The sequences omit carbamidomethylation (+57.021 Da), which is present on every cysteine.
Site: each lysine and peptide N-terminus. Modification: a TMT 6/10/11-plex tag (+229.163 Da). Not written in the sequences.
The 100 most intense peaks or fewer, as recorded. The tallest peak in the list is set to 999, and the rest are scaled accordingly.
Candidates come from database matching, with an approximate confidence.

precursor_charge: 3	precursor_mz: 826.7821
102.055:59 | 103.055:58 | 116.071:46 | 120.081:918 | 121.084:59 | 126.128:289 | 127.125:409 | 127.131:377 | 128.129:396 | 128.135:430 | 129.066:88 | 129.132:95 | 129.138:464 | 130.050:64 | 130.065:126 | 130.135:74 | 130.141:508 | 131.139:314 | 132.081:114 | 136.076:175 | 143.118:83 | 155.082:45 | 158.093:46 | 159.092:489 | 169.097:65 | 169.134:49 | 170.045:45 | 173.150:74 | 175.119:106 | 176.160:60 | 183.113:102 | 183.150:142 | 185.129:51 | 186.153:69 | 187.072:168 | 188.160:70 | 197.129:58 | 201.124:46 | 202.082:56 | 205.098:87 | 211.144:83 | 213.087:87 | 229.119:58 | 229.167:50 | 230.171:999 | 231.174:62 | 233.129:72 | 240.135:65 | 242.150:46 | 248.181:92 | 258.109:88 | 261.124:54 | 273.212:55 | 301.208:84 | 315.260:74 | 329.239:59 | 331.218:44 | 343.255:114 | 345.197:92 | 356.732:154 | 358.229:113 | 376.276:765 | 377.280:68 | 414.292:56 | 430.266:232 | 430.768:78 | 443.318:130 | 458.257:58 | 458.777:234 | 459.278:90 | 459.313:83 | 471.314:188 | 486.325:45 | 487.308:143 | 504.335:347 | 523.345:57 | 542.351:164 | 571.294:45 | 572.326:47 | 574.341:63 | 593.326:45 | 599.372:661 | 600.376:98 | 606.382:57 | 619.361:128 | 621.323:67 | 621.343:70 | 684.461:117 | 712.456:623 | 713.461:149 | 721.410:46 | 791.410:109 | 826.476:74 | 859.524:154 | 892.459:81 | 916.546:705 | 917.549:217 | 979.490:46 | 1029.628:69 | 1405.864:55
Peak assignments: {"376.276": "y1", "504.335": "y2", "619.361": "y3", "791.410": "y5", "892.459": "y6", "979.490": "y7", "301.208": "b1", "358.229": "b2", "471.314": "b3", "542.351": "b4", "599.372": "b5", "712.456": "b6", "859.524": "b7", "916.546": "b8", "1029.628": "b9", "486.325": "y2-H2O", "487.308": "y2-NH3", "273.212": "a1", "443.318": "a3", "684.461": "a6", "129.066": "int(AG)", "185.129": "int(IA)", "187.072": "int(GE)", "201.124": "int(EV-CO)", "202.082": "int(NS)", "205.098": "int(FG)", "229.119": "int(EV)", "242.150": "int(GIA)", "258.109": "int(AGE)", "102.055": "Imm-E", "120.081": "Imm-F", "230.171": "intact tag", "126.128": "reporter", "127.125": "reporter", "127.131": "reporter", "128.129": "reporter", "128.135": "reporter", "129.132": "reporter", "129.138": "reporter", "130.135": "reporter", "130.141": "reporter", "131.139": "reporter", "121.084": "Imm-F iso1", "231.174": "intact tag iso1", "377.280": "y1 iso1", "600.376": "b5 iso1", "713.461": "b6 iso1", "917.549": "b8 iso1"}
Best hit: AGIAGLFGLAGEVNSTGDDQK
Est. probability: 0.99
Elemental formula: C102[13C]8H178N26[15N]2O36
Calculated mass: 2477.3168 Da
Mass error: +3.1 ppm
Matched intensity: 71%
Backbone bonds with an ion: 15 of 20
Protein's organism: Emiliania huxleyi
Order taken from the database: A10-N14, G17-D18

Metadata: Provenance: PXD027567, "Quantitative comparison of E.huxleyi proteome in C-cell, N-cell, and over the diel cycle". The sample derives from Emiliania huxleyi. The protease used was trypsin. Acquisition details: instrument Q Exactive HF, fragmentation HCD.